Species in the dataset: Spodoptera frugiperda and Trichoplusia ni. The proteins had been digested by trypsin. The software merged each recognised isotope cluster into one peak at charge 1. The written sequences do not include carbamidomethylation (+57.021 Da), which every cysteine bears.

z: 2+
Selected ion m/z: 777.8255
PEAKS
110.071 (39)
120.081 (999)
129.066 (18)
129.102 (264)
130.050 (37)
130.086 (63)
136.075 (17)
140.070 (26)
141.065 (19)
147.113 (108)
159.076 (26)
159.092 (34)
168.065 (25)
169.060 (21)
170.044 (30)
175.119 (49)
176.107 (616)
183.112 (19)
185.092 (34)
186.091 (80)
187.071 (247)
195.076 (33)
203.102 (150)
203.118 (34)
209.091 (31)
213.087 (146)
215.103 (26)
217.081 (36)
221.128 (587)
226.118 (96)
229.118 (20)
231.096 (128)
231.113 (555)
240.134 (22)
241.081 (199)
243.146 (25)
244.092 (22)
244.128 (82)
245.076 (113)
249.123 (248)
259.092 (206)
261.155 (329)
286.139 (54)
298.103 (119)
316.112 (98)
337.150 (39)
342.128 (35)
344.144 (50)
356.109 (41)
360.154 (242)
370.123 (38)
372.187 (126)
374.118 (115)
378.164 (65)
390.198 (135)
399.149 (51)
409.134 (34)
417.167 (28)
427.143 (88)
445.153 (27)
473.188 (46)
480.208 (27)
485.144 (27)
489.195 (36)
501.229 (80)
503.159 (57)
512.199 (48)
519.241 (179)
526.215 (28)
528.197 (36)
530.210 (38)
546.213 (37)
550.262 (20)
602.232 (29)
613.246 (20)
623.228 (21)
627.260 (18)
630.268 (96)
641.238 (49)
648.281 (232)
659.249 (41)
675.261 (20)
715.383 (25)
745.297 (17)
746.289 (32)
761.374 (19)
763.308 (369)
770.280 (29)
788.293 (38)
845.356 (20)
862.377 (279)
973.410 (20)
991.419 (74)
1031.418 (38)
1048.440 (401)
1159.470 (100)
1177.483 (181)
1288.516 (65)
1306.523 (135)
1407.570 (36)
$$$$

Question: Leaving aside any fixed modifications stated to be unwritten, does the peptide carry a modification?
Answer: Nope.

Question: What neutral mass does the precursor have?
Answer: A neutral mass of 1553.636 Da follows from (m/z − 1.00728) × 2.

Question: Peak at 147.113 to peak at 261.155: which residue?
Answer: Observed difference: 114.042. Matching residue: asparagine (N). Residue mass: 114.043.

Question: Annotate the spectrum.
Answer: immonium F = 120.08, a2 = 221.13, b2-H2O = 231.11, y9 = 1048.44, y6 = 763.31, y2 = 261.16, y7 = 862.38, y1-H2O = 129.10, b2 = 249.12, internal EG = 187.07, b3-H2O = 360.15, y5 = 648.28, internal EE = 259.09, internal EE-H2O = 241.08, y10 = 1177.48, y4 = 519.24, internal TE-CO = 203.10, internal TE-H2O = 213.09, y3 = 390.20, y11 = 1306.52, internal TE = 231.10, y3-H2O = 372.19, internal EEG-H2O = 298.10, internal DEE = 374.12, internal DE = 245.08, y1 = 147.11, y10-H2O = 1159.47, internal EEG = 316.11, y5-H2O = 630.27, y2-NH3 = 244.13, y4-H2O = 501.23, y8 = 991.42, y11-H2O = 1288.52, b3 = 378.16, y1-NH3 = 130.09, internal DEEE = 503.16, internal GEV = 286.14, internal EVD = 344.14, internal EVDE = 473.19, internal DEE-H2O = 356.11, y9-NH3 = 1031.42, b5-H2O = 546.21, b4-H2O = 489.20, internal DE-CO = 217.08, y12 = 1407.57, y6-NH3 = 746.29, internal EEGE = 445.15, internal VD = 215.10, internal EG-CO = 159.08, y2-H2O = 243.15, internal EN = 244.09, internal EG-H2O = 169.06, b6-H2O = 675.26, y8-H2O = 973.41, internal EV = 229.12, y7-NH3 = 845.36, y6-H2O = 745.30

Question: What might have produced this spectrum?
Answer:
#1 FTEEGEVDEEENK (confidence 99%)

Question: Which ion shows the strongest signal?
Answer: m/z 120.081 is identified as immonium F, representing the immonium ion of phenylalanine.

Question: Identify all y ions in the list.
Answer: y1, y2, y3, y4, y5, y6, y7, y8, y9, y10, y11 and y12.